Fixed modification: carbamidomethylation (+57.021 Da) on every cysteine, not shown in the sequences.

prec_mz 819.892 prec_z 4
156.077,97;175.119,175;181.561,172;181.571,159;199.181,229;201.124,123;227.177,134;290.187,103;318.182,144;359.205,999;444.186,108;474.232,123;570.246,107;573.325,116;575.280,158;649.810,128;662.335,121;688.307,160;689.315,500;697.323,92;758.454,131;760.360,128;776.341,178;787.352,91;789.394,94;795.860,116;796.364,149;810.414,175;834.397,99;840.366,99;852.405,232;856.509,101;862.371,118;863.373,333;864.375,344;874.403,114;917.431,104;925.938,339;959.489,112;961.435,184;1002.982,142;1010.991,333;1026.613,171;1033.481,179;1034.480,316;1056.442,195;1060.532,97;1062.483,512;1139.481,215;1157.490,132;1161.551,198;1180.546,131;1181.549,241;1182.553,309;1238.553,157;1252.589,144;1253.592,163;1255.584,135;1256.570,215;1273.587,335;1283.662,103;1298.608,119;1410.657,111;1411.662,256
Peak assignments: 175.119 y1 +R | 359.205 y3 +PS | 474.232 y4 +D | 575.280 y5 +T | 760.360 y7 +AN | 874.403 y8 +N | 961.435 y9 +S | 1062.483 y10 +T | 1161.551 y11 +V | 1298.608 y12 +H | 649.810 y12 2+ | 795.860 y14 2+ +YE | 852.405 y15 2+ +L | 925.938 y16 2+ +F | 1010.991 y17 2+ +K[+42.0106] | 1060.532 y18 2+ +V | 840.366 b7 | 1056.442 b9 +TD | 1157.490 b10 +T | 1256.570 b11 +V | 787.352 y14-NH3 2+ | 917.431 y16-NH3 2+ | 1253.592 y22-H2O 2+ | 1139.481 b10-H2O | 570.246 b10-H2O 2+ | 1238.553 b11-H2O | 201.124 a2 | 290.187 internal K[+42.0106]F-CO | 318.182 internal K[+42.0106]F | 796.364 y14 2+ isotope
Top hit: EVLHCNSTDTVK[+42.0106]FLYEHVTSNANTDPSR
Certainty: 0.99
PTMs: acetylation on K12; Monoisotopic mass: 3275.5153 Da; Share of listed intensity explained: 49%; Bond coverage: 17 of 27; Protein: UBX domain-containing protein 1 (SHP1, P34223); Position in protein: 361-388; Neutral mass: 3275.539 Da

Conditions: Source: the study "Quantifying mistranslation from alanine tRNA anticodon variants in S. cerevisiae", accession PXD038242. The analysed material came from Saccharomyces cerevisiae. Conditions of this sample: material: cells; medium: medium lacking leucine and uracil. Protein cleavage by trypsin. Instrument: Orbitrap Eclipse, HCD.